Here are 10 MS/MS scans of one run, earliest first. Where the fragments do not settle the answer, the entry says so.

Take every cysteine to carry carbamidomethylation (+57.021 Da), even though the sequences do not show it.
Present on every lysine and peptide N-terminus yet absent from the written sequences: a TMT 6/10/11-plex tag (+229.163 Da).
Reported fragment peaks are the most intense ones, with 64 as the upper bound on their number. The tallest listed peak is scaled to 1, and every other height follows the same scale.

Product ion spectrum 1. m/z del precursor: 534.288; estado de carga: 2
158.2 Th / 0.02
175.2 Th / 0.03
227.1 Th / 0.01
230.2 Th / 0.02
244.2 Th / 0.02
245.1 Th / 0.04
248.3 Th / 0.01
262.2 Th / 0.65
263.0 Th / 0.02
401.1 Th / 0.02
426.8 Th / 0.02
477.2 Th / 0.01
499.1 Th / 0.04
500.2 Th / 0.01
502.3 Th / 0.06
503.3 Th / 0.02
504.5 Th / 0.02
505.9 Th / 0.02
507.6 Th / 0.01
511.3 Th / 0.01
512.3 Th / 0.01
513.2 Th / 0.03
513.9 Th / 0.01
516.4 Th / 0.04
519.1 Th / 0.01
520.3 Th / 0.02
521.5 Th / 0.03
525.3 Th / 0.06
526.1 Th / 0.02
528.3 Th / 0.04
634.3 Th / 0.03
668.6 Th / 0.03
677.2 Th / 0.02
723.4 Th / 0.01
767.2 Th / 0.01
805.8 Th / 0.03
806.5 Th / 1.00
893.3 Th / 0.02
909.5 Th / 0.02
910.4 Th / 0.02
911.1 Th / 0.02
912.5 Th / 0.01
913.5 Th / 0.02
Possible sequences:
* AGYLGDSR | about even
Peak identities:
158.2 Th / 0.02 ?
175.2 Th / 0.03 y1
227.1 Th / 0.01 ?
230.2 Th / 0.02 ?
244.2 Th / 0.02 ?
245.1 Th / 0.04 y2-NH3
248.3 Th / 0.01 ?
262.2 Th / 0.65 y2
263.0 Th / 0.02 ?
401.1 Th / 0.02 ?
426.8 Th / 0.02 ?
477.2 Th / 0.01 ?
499.1 Th / 0.04 ?
500.2 Th / 0.01 ?
502.3 Th / 0.06 ?
503.3 Th / 0.02 ?
504.5 Th / 0.02 ?
505.9 Th / 0.02 ?
507.6 Th / 0.01 ?
511.3 Th / 0.01 ?
512.3 Th / 0.01 ?
513.2 Th / 0.03 ?
513.9 Th / 0.01 ?
516.4 Th / 0.04 ?
519.1 Th / 0.01 ?
520.3 Th / 0.02 ?
521.5 Th / 0.03 b3
525.3 Th / 0.06 precursor-H2O 2+
526.1 Th / 0.02 ?
528.3 Th / 0.04 ?
634.3 Th / 0.03 b4
668.6 Th / 0.03 ?
677.2 Th / 0.02 ?
723.4 Th / 0.01 ?
767.2 Th / 0.01 ?
805.8 Th / 0.03 ?
806.5 Th / 1.00 b6
893.3 Th / 0.02 ?
909.5 Th / 0.02 ?
910.4 Th / 0.02 ?
911.1 Th / 0.02 ?
912.5 Th / 0.01 ?
913.5 Th / 0.02 ?

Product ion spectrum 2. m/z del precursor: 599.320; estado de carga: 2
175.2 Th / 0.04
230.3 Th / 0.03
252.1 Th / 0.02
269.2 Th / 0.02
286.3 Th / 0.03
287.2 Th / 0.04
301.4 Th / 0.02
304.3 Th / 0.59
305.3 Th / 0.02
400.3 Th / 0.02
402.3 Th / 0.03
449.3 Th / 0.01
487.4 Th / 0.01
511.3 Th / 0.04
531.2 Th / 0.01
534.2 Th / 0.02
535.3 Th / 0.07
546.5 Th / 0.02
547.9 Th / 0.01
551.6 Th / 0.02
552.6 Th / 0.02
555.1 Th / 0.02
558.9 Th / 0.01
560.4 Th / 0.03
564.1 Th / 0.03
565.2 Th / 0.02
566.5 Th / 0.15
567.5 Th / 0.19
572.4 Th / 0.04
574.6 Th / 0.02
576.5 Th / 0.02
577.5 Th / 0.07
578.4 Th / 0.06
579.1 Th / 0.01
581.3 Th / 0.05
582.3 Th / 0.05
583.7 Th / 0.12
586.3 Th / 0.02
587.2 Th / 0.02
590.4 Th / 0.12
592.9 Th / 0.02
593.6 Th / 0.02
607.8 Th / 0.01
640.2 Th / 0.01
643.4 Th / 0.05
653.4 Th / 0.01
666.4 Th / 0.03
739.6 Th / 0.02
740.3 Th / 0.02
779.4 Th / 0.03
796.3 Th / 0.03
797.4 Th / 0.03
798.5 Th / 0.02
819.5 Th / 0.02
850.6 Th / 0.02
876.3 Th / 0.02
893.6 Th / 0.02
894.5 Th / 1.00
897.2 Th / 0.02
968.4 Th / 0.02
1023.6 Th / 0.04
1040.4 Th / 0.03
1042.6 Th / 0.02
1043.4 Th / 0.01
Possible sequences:
* ATYTLDER | highly likely
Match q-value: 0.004
Source protein: Flagellar associated protein (PAPYR_9292, A0ABQ8UAC4)
Residues: 685-692
Peak identities:
175.2 Th / 0.04 y1
230.3 Th / 0.03 ?
252.1 Th / 0.02 ?
269.2 Th / 0.02 ?
286.3 Th / 0.03 y2-H2O
287.2 Th / 0.04 y2-NH3
301.4 Th / 0.02 ?
304.3 Th / 0.59 y2
305.3 Th / 0.02 ?
400.3 Th / 0.02 ?
402.3 Th / 0.03 ?
449.3 Th / 0.01 ?
487.4 Th / 0.01 ?
511.3 Th / 0.04 ?
531.2 Th / 0.01 ?
534.2 Th / 0.02 ?
535.3 Th / 0.07 ?
546.5 Th / 0.02 ?
547.9 Th / 0.01 ?
551.6 Th / 0.02 ?
552.6 Th / 0.02 ?
555.1 Th / 0.02 ?
558.9 Th / 0.01 ?
560.4 Th / 0.03 ?
564.1 Th / 0.03 ?
565.2 Th / 0.02 ?
566.5 Th / 0.15 ?
567.5 Th / 0.19 ?
572.4 Th / 0.04 ?
574.6 Th / 0.02 ?
576.5 Th / 0.02 ?
577.5 Th / 0.07 ?
578.4 Th / 0.06 ?
579.1 Th / 0.01 ?
581.3 Th / 0.05 ?
582.3 Th / 0.05 ?
583.7 Th / 0.12 ?
586.3 Th / 0.02 ?
587.2 Th / 0.02 ?
590.4 Th / 0.12 precursor-H2O 2+
592.9 Th / 0.02 ?
593.6 Th / 0.02 ?
607.8 Th / 0.01 ?
640.2 Th / 0.01 ?
643.4 Th / 0.05 ?
653.4 Th / 0.01 ?
666.4 Th / 0.03 b4
739.6 Th / 0.02 ?
740.3 Th / 0.02 ?
779.4 Th / 0.03 ?
796.3 Th / 0.03 ?
797.4 Th / 0.03 ?
798.5 Th / 0.02 ?
819.5 Th / 0.02 ?
850.6 Th / 0.02 ?
876.3 Th / 0.02 ?
893.6 Th / 0.02 ?
894.5 Th / 1.00 b6
897.2 Th / 0.02 ?
968.4 Th / 0.02 ?
1023.6 Th / 0.04 b7
1040.4 Th / 0.03 ?
1042.6 Th / 0.02 ?
1043.4 Th / 0.01 ?

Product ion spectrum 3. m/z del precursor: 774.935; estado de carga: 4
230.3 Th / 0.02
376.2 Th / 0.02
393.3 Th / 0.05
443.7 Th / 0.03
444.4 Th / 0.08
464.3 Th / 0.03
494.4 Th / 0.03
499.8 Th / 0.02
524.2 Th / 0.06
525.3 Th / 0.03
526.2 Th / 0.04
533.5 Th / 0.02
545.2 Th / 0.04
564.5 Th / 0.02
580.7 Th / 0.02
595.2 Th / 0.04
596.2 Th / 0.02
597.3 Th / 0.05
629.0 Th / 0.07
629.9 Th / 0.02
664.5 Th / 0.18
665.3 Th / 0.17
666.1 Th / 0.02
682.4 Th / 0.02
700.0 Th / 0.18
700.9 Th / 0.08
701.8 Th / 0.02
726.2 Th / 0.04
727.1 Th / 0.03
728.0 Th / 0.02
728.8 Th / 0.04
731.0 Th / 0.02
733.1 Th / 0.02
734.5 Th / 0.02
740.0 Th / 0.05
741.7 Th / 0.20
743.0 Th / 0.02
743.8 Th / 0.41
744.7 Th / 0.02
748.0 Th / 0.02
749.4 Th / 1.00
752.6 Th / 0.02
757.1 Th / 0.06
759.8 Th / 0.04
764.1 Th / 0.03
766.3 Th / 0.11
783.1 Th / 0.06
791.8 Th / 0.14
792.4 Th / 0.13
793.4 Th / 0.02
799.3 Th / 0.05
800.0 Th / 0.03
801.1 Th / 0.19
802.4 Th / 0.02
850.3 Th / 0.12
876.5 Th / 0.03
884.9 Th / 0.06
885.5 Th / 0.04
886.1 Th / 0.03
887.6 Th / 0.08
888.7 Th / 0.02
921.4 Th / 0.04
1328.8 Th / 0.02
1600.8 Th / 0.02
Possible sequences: no peptide assigned

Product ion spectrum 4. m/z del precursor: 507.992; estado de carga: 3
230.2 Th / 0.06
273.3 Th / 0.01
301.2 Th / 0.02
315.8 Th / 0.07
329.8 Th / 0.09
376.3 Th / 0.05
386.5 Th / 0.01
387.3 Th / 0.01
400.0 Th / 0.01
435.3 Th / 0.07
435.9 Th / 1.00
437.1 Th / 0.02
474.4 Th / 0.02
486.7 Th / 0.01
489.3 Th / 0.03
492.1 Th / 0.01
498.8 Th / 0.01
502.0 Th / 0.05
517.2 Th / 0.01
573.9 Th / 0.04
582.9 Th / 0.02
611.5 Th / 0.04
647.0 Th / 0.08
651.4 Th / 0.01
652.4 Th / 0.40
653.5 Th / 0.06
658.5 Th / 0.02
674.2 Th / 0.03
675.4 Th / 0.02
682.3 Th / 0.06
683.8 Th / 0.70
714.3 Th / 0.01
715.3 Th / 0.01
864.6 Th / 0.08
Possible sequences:
* AKPDLYK | more likely than not
Peak identities:
230.2 Th / 0.06 ?
273.3 Th / 0.01 ?
301.2 Th / 0.02 ?
315.8 Th / 0.07 ?
329.8 Th / 0.09 b2 2+
376.3 Th / 0.05 y1
386.5 Th / 0.01 ?
387.3 Th / 0.01 ?
400.0 Th / 0.01 ?
435.3 Th / 0.07 ?
435.9 Th / 1.00 b4 2+
437.1 Th / 0.02 ?
474.4 Th / 0.02 ?
486.7 Th / 0.01 ?
489.3 Th / 0.03 ?
492.1 Th / 0.01 ?
498.8 Th / 0.01 ?
502.0 Th / 0.05 precursor-H2O 3+
517.2 Th / 0.01 ?
573.9 Th / 0.04 b6 2+
582.9 Th / 0.02 ?
611.5 Th / 0.04 y6 2+
647.0 Th / 0.08 ?
651.4 Th / 0.01 ?
652.4 Th / 0.40 y3
653.5 Th / 0.06 y3 isotope
658.5 Th / 0.02 b2
674.2 Th / 0.03 ?
675.4 Th / 0.02 ?
682.3 Th / 0.06 ?
683.8 Th / 0.70 ?
714.3 Th / 0.01 ?
715.3 Th / 0.01 ?
864.6 Th / 0.08 y5

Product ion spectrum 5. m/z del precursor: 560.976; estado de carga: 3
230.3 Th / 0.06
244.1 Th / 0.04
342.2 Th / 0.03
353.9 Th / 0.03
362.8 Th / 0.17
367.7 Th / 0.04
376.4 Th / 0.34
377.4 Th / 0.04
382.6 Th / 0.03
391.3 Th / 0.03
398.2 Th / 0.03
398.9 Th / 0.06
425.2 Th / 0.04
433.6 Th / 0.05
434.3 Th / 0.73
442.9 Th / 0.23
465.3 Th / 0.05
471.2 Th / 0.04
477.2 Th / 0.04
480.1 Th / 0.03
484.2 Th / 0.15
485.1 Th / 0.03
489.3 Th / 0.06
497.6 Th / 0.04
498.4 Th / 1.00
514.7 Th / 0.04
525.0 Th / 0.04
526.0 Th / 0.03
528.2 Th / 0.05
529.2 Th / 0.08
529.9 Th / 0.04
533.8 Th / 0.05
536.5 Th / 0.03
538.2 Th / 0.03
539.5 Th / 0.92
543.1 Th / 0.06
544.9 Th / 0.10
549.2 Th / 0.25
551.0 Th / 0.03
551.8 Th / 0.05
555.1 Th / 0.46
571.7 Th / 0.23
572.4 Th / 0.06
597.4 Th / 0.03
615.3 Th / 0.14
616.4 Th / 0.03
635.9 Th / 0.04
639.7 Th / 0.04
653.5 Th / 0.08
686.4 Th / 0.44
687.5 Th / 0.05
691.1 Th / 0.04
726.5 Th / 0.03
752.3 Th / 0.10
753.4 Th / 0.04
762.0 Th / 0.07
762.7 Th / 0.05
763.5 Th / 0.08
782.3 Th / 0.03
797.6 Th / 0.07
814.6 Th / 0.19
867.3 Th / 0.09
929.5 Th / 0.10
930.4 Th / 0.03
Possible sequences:
* LQGSHDQFYK | almost certain
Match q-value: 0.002
Source protein: Uncharacterized protein (PAPYR_4566, A0ABQ8UJV8)
Residues: 2045-2054
Peak identities:
230.3 Th / 0.06 ?
244.1 Th / 0.04 ?
342.2 Th / 0.03 ?
353.9 Th / 0.03 ?
362.8 Th / 0.17 ?
367.7 Th / 0.04 ?
376.4 Th / 0.34 y1
377.4 Th / 0.04 y1 isotope
382.6 Th / 0.03 ?
391.3 Th / 0.03 ?
398.2 Th / 0.03 ?
398.9 Th / 0.06 ?
425.2 Th / 0.04 ?
433.6 Th / 0.05 ?
434.3 Th / 0.73 b6 2+
442.9 Th / 0.23 ?
465.3 Th / 0.05 y5 2+
471.2 Th / 0.04 b2
477.2 Th / 0.04 ?
480.1 Th / 0.03 ?
484.2 Th / 0.15 ?
485.1 Th / 0.03 ?
489.3 Th / 0.06 ?
497.6 Th / 0.04 ?
498.4 Th / 1.00 b7 2+
514.7 Th / 0.04 ?
525.0 Th / 0.04 ?
526.0 Th / 0.03 ?
528.2 Th / 0.05 b3
529.2 Th / 0.08 ?
529.9 Th / 0.04 ?
533.8 Th / 0.05 y6 2+
536.5 Th / 0.03 ?
538.2 Th / 0.03 ?
539.5 Th / 0.92 y2
543.1 Th / 0.06 ?
544.9 Th / 0.10 ?
549.2 Th / 0.25 ?
551.0 Th / 0.03 ?
551.8 Th / 0.05 ?
555.1 Th / 0.46 precursor-H2O 3+
571.7 Th / 0.23 b8 2+
572.4 Th / 0.06 ?
597.4 Th / 0.03 ?
615.3 Th / 0.14 b4
616.4 Th / 0.03 b4 isotope
635.9 Th / 0.04 ?
639.7 Th / 0.04 ?
653.5 Th / 0.08 b9 2+
686.4 Th / 0.44 y3
687.5 Th / 0.05 y3 isotope
691.1 Th / 0.04 ?
726.5 Th / 0.03 ?
752.3 Th / 0.10 b5
753.4 Th / 0.04 b5 isotope
762.0 Th / 0.07 ?
762.7 Th / 0.05 ?
763.5 Th / 0.08 ?
782.3 Th / 0.03 ?
797.6 Th / 0.07 ?
814.6 Th / 0.19 y4
867.3 Th / 0.09 b6
929.5 Th / 0.10 y5
930.4 Th / 0.03 y5 isotope

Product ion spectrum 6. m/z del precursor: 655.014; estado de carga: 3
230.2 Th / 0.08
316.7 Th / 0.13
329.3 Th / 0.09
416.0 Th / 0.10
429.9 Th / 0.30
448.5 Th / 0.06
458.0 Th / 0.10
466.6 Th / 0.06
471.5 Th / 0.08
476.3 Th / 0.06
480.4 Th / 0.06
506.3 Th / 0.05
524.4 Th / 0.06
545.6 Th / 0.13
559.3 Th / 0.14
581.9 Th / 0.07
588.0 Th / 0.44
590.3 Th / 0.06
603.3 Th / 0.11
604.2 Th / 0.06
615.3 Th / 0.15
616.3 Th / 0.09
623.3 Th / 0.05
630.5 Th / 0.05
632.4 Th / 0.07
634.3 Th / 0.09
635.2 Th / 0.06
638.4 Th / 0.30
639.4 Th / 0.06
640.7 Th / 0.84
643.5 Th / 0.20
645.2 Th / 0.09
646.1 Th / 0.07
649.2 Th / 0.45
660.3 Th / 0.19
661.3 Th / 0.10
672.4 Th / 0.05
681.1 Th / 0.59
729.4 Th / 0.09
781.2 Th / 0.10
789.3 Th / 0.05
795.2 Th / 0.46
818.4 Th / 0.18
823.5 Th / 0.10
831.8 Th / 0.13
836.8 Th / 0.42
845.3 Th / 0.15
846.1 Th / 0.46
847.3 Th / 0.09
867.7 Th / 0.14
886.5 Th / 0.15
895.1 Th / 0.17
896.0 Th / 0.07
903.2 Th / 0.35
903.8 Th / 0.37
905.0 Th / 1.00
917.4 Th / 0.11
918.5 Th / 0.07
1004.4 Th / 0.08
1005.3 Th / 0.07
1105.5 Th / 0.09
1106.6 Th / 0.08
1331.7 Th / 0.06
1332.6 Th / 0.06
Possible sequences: no reliable match

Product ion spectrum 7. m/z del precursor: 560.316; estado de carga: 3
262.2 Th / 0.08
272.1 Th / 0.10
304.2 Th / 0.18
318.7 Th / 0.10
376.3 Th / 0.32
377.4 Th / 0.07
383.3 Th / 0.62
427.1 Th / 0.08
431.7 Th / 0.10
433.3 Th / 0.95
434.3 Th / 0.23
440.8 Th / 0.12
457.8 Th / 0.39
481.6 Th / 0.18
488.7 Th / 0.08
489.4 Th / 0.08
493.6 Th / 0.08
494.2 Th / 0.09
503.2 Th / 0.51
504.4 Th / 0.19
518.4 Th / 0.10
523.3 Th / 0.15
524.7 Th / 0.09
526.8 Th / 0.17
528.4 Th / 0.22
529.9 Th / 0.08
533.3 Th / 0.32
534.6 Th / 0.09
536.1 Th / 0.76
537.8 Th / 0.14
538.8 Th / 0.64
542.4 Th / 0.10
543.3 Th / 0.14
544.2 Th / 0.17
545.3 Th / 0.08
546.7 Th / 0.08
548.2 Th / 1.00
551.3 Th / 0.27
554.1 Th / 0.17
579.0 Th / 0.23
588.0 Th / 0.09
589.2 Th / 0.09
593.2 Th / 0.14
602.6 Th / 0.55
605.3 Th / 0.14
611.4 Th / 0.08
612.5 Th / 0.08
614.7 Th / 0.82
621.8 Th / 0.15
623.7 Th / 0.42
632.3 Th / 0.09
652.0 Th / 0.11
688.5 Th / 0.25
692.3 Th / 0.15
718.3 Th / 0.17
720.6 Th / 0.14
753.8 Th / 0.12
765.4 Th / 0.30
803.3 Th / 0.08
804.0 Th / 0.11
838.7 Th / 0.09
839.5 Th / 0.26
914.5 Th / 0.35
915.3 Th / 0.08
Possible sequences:
* VGHLEPVLSVDER | highly likely
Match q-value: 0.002
Source protein: PH domain-containing protein (PAPYR_2006, A0ABQ8USC6)
Residues: 968-980
Peak identities:
262.2 Th / 0.08 b3 2+
272.1 Th / 0.10 ?
304.2 Th / 0.18 y2
318.7 Th / 0.10 b4 2+
376.3 Th / 0.32 ?
377.4 Th / 0.07 ?
383.3 Th / 0.62 b5 2+
427.1 Th / 0.08 ?
431.7 Th / 0.10 b6 2+
433.3 Th / 0.95 ?
434.3 Th / 0.23 ?
440.8 Th / 0.12 ?
457.8 Th / 0.39 y8 2+
481.6 Th / 0.18 b7 2+
488.7 Th / 0.08 ?
489.4 Th / 0.08 ?
493.6 Th / 0.08 ?
494.2 Th / 0.09 ?
503.2 Th / 0.51 ?
504.4 Th / 0.19 ?
518.4 Th / 0.10 y4
523.3 Th / 0.15 b3
524.7 Th / 0.09 ?
526.8 Th / 0.17 ?
528.4 Th / 0.22 ?
529.9 Th / 0.08 ?
533.3 Th / 0.32 ?
534.6 Th / 0.09 ?
536.1 Th / 0.76 ?
537.8 Th / 0.14 b8 2+
538.8 Th / 0.64 ?
542.4 Th / 0.10 ?
543.3 Th / 0.14 ?
544.2 Th / 0.17 ?
545.3 Th / 0.08 ?
546.7 Th / 0.08 ?
548.2 Th / 1.00 ?
551.3 Th / 0.27 ?
554.1 Th / 0.17 ?
579.0 Th / 0.23 y10 2+
588.0 Th / 0.09 ?
589.2 Th / 0.09 ?
593.2 Th / 0.14 ?
602.6 Th / 0.55 ?
605.3 Th / 0.14 y5
611.4 Th / 0.08 ?
612.5 Th / 0.08 ?
614.7 Th / 0.82 ?
621.8 Th / 0.15 ?
623.7 Th / 0.42 ?
632.3 Th / 0.09 ?
652.0 Th / 0.11 ?
688.5 Th / 0.25 b11 2+
692.3 Th / 0.15 ?
718.3 Th / 0.17 y6
720.6 Th / 0.14 ?
753.8 Th / 0.12 ?
765.4 Th / 0.30 b5
803.3 Th / 0.08 ?
804.0 Th / 0.11 ?
838.7 Th / 0.09 ?
839.5 Th / 0.26 ?
914.5 Th / 0.35 y8
915.3 Th / 0.08 y8 isotope

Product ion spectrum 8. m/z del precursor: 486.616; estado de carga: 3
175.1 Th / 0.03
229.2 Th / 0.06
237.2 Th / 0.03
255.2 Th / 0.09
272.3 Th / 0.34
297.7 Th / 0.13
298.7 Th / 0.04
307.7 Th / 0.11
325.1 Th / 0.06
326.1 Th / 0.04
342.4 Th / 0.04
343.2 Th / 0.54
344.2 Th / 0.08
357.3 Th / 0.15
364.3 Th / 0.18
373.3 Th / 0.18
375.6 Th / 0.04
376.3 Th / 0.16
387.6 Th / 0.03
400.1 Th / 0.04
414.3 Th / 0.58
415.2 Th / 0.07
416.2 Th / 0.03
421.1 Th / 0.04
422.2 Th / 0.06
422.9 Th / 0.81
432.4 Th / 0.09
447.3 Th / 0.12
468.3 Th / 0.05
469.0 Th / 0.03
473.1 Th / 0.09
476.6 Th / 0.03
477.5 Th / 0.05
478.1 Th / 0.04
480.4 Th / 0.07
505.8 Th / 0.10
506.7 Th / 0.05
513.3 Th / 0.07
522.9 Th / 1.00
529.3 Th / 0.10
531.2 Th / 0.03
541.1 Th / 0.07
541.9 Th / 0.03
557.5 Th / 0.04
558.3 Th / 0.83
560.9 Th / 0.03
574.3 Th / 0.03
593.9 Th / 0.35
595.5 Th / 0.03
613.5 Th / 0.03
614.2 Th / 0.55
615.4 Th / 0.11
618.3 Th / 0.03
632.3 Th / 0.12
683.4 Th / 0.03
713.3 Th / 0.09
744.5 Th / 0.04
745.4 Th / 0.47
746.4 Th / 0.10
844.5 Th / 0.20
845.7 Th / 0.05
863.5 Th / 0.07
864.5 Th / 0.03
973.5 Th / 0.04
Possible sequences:
* QISRGRMQPR | highly likely
Peak identities:
175.1 Th / 0.03 y1
229.2 Th / 0.06 ?
237.2 Th / 0.03 ?
255.2 Th / 0.09 y2-NH3
272.3 Th / 0.34 y2
297.7 Th / 0.13 ?
298.7 Th / 0.04 ?
307.7 Th / 0.11 ?
325.1 Th / 0.06 ?
326.1 Th / 0.04 ?
342.4 Th / 0.04 ?
343.2 Th / 0.54 ?
344.2 Th / 0.08 ?
357.3 Th / 0.15 ?
364.3 Th / 0.18 ?
373.3 Th / 0.18 ?
375.6 Th / 0.04 ?
376.3 Th / 0.16 ?
387.6 Th / 0.03 ?
400.1 Th / 0.04 y3
414.3 Th / 0.58 ?
415.2 Th / 0.07 ?
416.2 Th / 0.03 ?
421.1 Th / 0.04 ?
422.2 Th / 0.06 ?
422.9 Th / 0.81 ?
432.4 Th / 0.09 ?
447.3 Th / 0.12 ?
468.3 Th / 0.05 ?
469.0 Th / 0.03 ?
473.1 Th / 0.09 ?
476.6 Th / 0.03 ?
477.5 Th / 0.05 ?
478.1 Th / 0.04 ?
480.4 Th / 0.07 ?
505.8 Th / 0.10 ?
506.7 Th / 0.05 ?
513.3 Th / 0.07 y4-H2O
522.9 Th / 1.00 ?
529.3 Th / 0.10 ?
531.2 Th / 0.03 y4
541.1 Th / 0.07 ?
541.9 Th / 0.03 ?
557.5 Th / 0.04 ?
558.3 Th / 0.83 b3
560.9 Th / 0.03 ?
574.3 Th / 0.03 ?
593.9 Th / 0.35 b8 2+
595.5 Th / 0.03 ?
613.5 Th / 0.03 ?
614.2 Th / 0.55 ?
615.4 Th / 0.11 ?
618.3 Th / 0.03 ?
632.3 Th / 0.12 ?
683.4 Th / 0.03 ?
713.3 Th / 0.09 ?
744.5 Th / 0.04 y6
745.4 Th / 0.47 ?
746.4 Th / 0.10 ?
844.5 Th / 0.20 ?
845.7 Th / 0.05 ?
863.5 Th / 0.07 ?
864.5 Th / 0.03 ?
973.5 Th / 0.04 ?

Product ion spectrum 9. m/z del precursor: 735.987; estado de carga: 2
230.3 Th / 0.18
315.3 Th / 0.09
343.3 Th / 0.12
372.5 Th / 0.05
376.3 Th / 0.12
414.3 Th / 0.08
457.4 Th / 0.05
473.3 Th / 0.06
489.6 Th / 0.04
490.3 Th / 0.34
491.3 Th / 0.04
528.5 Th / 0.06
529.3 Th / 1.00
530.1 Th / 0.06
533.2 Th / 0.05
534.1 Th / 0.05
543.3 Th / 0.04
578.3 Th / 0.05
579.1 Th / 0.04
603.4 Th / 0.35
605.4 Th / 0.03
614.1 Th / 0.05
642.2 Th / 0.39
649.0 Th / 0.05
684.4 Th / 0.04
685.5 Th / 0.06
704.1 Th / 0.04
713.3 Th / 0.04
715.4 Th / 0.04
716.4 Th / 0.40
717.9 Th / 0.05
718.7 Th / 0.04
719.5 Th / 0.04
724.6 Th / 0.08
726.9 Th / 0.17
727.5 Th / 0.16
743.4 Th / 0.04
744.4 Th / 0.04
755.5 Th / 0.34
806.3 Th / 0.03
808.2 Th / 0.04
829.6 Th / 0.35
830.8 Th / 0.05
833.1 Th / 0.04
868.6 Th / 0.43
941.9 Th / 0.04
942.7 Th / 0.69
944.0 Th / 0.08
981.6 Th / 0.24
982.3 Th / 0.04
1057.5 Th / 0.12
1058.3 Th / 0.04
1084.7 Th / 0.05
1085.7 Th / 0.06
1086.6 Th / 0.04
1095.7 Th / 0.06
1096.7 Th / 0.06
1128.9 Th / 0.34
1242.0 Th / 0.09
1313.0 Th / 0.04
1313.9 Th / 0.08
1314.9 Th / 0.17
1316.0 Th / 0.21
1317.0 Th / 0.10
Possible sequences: unidentified

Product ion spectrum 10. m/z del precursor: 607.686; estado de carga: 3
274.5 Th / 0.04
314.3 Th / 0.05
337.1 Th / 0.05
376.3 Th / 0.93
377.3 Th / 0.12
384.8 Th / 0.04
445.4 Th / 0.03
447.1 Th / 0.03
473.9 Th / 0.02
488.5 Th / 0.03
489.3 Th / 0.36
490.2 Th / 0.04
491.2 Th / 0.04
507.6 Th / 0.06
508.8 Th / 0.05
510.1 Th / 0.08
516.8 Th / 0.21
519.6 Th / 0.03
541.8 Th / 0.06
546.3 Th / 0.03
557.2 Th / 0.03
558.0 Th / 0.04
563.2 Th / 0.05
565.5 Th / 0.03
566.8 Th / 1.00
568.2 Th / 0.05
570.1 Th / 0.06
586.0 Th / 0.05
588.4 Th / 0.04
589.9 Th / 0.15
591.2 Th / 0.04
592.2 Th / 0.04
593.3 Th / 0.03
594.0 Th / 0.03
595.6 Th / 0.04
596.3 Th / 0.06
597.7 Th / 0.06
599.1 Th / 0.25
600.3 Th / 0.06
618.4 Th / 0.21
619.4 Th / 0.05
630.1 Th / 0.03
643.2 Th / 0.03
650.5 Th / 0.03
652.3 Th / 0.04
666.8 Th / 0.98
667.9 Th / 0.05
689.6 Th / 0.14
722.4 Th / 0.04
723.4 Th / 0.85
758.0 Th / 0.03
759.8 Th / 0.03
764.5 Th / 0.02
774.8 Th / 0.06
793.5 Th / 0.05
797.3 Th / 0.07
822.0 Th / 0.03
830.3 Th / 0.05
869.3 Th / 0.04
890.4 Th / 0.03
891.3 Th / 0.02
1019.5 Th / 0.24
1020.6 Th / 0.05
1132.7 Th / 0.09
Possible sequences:
* DGVEYVTLPEIK | about even
Peak identities:
274.5 Th / 0.04 ?
314.3 Th / 0.05 ?
337.1 Th / 0.05 ?
376.3 Th / 0.93 y1
377.3 Th / 0.12 y1 isotope
384.8 Th / 0.04 ?
445.4 Th / 0.03 ?
447.1 Th / 0.03 ?
473.9 Th / 0.02 ?
488.5 Th / 0.03 ?
489.3 Th / 0.36 y2
490.2 Th / 0.04 y2 isotope
491.2 Th / 0.04 ?
507.6 Th / 0.06 ?
508.8 Th / 0.05 ?
510.1 Th / 0.08 ?
516.8 Th / 0.21 ?
519.6 Th / 0.03 ?
541.8 Th / 0.06 ?
546.3 Th / 0.03 ?
557.2 Th / 0.03 ?
558.0 Th / 0.04 ?
563.2 Th / 0.05 ?
565.5 Th / 0.03 ?
566.8 Th / 1.00 ?
568.2 Th / 0.05 ?
570.1 Th / 0.06 ?
586.0 Th / 0.05 ?
588.4 Th / 0.04 ?
589.9 Th / 0.15 ?
591.2 Th / 0.04 ?
592.2 Th / 0.04 ?
593.3 Th / 0.03 ?
594.0 Th / 0.03 ?
595.6 Th / 0.04 ?
596.3 Th / 0.06 y8 2+
597.7 Th / 0.06 ?
599.1 Th / 0.25 ?
600.3 Th / 0.06 ?
618.4 Th / 0.21 y3
619.4 Th / 0.05 y3 isotope
630.1 Th / 0.03 ?
643.2 Th / 0.03 ?
650.5 Th / 0.03 ?
652.3 Th / 0.04 ?
666.8 Th / 0.98 b10 2+
667.9 Th / 0.05 ?
689.6 Th / 0.14 ?
722.4 Th / 0.04 ?
723.4 Th / 0.85 b11 2+
758.0 Th / 0.03 ?
759.8 Th / 0.03 ?
764.5 Th / 0.02 ?
774.8 Th / 0.06 ?
793.5 Th / 0.05 b5
797.3 Th / 0.07 ?
822.0 Th / 0.03 ?
830.3 Th / 0.05 ?
869.3 Th / 0.04 ?
890.4 Th / 0.03 ?
891.3 Th / 0.02 ?
1019.5 Th / 0.24 ?
1020.6 Th / 0.05 ?
1132.7 Th / 0.09 ?

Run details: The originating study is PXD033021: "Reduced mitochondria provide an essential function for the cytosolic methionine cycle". Taxon: Paratrimastix pyriformis. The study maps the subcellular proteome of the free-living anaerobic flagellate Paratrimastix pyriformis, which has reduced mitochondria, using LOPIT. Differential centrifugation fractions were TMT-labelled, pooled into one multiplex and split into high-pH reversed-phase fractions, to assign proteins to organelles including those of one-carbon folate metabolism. Experimental condition: material: cells; tmt channels: differential centrifugation subcellular fractions (LOPIT). Proteins were cut into peptides with trypsin. MS/MS on Orbitrap Fusion, fragmentation by CID. Expect fragment mass errors of up to 0.5 m/z.